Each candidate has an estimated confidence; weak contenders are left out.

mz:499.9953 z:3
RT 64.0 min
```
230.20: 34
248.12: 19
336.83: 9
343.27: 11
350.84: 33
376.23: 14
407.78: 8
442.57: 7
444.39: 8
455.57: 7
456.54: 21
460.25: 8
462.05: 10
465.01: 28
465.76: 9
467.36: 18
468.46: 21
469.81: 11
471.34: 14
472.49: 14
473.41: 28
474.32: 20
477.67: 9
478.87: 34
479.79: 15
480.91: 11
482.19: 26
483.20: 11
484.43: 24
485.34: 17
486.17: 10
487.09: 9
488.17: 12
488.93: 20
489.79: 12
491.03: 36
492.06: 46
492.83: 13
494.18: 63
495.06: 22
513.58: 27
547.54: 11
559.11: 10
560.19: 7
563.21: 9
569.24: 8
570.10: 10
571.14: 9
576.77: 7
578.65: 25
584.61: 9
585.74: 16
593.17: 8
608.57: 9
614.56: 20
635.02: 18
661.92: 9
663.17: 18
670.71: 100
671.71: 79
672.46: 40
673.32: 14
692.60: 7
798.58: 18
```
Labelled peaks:
y1 +K(tmt): 376.23
y2 +P: 473.41
y5 +PNN: 798.58
y6(2+) +K(tmt): 578.65
b1 +(tmt)-I: 343.27
b2(2+) +K(tmt): 350.84
b4(2+) +PN: 456.54
b5(2+) +N: 513.58
a2: 672.46
parent-H2O(3+): 494.18
Best candidate: (tmt)-IK(tmt)PNNPK(tmt), 0.70; alternatively anything else, 0.30
Precursor neutral mass: 1496.964 Da

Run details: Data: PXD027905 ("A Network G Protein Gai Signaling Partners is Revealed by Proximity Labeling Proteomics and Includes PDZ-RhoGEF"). Sample organism: Homo sapiens. Proteins were digested with trypsin. These are CID spectra acquired on Orbitrap Fusion. Expect fragment mass errors of up to 0.5 m/z.